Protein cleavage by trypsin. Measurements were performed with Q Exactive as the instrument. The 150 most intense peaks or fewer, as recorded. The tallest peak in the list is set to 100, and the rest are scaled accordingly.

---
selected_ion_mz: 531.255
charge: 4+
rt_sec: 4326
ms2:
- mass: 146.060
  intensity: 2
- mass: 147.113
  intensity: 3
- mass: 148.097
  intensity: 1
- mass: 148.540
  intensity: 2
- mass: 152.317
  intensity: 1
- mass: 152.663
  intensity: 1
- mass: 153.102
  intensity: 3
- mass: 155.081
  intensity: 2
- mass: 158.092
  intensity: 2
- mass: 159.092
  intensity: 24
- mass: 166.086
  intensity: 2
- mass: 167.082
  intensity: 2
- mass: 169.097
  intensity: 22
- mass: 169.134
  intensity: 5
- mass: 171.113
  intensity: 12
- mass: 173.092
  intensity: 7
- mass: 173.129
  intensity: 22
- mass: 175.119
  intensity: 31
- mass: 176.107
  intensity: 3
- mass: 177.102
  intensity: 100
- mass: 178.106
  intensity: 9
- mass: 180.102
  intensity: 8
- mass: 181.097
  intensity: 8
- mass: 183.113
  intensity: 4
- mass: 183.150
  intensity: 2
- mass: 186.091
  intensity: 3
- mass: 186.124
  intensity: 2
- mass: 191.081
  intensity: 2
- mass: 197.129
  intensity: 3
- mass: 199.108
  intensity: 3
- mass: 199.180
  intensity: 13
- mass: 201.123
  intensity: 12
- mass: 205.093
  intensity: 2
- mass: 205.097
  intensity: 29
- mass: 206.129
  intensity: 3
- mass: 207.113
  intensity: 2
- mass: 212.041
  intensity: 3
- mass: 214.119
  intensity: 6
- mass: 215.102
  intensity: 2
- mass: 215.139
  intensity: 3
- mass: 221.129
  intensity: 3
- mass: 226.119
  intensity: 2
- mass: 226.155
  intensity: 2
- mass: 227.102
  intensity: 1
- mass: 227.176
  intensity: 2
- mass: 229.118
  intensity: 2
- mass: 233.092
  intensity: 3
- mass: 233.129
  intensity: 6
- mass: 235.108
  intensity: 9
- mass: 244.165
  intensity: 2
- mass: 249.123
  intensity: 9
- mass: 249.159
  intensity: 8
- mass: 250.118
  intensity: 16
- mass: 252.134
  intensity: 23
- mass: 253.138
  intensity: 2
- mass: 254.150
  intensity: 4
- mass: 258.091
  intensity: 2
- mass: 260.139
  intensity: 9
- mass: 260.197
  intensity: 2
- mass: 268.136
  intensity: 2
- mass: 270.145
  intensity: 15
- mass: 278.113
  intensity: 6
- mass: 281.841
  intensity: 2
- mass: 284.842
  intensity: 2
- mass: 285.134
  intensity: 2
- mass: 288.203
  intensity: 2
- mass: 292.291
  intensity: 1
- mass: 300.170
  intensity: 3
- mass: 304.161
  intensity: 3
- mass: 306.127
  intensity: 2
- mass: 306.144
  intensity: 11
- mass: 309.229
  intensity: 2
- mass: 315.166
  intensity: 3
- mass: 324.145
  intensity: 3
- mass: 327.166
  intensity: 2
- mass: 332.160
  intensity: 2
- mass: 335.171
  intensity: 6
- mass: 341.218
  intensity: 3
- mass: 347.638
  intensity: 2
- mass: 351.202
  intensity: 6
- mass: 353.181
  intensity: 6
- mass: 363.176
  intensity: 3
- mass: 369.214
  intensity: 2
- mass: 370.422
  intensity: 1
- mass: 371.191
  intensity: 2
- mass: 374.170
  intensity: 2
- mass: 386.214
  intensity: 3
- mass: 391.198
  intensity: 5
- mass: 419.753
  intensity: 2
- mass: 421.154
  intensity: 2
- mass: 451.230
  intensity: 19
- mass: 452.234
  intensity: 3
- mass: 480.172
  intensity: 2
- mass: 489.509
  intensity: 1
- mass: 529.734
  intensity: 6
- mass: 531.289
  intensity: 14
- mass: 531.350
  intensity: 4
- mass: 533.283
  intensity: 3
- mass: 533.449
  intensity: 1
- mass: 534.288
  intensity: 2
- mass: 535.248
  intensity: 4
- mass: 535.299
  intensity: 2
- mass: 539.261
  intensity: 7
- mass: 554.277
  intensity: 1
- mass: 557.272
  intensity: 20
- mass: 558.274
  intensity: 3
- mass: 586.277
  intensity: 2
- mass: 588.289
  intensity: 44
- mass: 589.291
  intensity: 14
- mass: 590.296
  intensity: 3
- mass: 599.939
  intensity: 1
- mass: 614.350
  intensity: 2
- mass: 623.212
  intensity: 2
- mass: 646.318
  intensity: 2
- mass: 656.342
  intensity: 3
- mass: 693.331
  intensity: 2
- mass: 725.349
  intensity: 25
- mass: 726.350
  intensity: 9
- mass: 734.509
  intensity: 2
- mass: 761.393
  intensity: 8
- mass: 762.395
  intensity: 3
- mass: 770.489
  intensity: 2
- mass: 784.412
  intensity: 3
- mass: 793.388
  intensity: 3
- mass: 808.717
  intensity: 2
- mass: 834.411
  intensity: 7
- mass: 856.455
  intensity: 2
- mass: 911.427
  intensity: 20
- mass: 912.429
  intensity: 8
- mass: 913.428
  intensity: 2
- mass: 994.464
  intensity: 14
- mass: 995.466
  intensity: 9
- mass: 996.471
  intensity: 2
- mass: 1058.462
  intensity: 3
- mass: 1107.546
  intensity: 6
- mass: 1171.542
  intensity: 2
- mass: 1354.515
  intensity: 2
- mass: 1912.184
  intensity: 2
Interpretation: GFTPATVNYLM[+15.9949]WHHFER
Match probability: 99%
Matched intensity: 70%
Bond coverage: 10 of 16
Measured neutral mass: 2120.991 Da
Explained peaks: 177.102 [a2+], 588.289 [y4+], 175.119 [y1+], 205.097 [b2+], 725.349 [y5+], 159.092 [W immonium], 252.134 [TPA-H2O internal], 169.097 [PA internal], 173.129 [TV-CO internal], 557.272 [b6-H2O+], 911.427 [y6+], 451.230 [y3+], 250.118 [NY-CO internal], 270.145 [TPA internal], 589.291 [y4+ 13C], 994.464 [y7-CH4SO+], 171.113 [TP-CO internal], 201.123 [TV internal], 306.144 [b3+], 995.466 [y7-CH4SO+ 13C], 249.123 [FT internal], 726.350 [y5+ 13C], 178.106 [a2+ 13C], 181.097 [TP-H2O internal], 912.429 [y6+ 13C], 173.092 [AT internal], 278.113 [NY internal], 214.119 [VN internal], 1107.546 [y8-CH4SO+], 391.198 [NYL internal], 183.113 [TV-H2O internal], 656.342 [b7-H2O+], 199.108 [TP internal], 315.166 [TVN internal], 324.145 [WH internal], 590.296 [y4+ 13C2], 1058.462 [y7+], 558.274 [b6-H2O+ 13C], 221.129 [FT-CO internal], 363.176 [y5++], 452.234 [y3+ 13C], 304.161 [y2+], 155.081 [AT-H2O internal], 226.119 [y3++], 186.124 [VN-CO internal], 369.214 [PATV internal], 285.134 [HF internal], 586.277 [y8++], 913.428 [y6+ 13C2], 996.471 [y7-CH4SO+ 13C2], 371.191 [TPAT internal], 253.138 [TPA-H2O internal 13C], 1171.542 [y8+], 158.092 [y1-NH3+], 646.318 [PATVNY internal], 554.277 [y8-CH4SO++]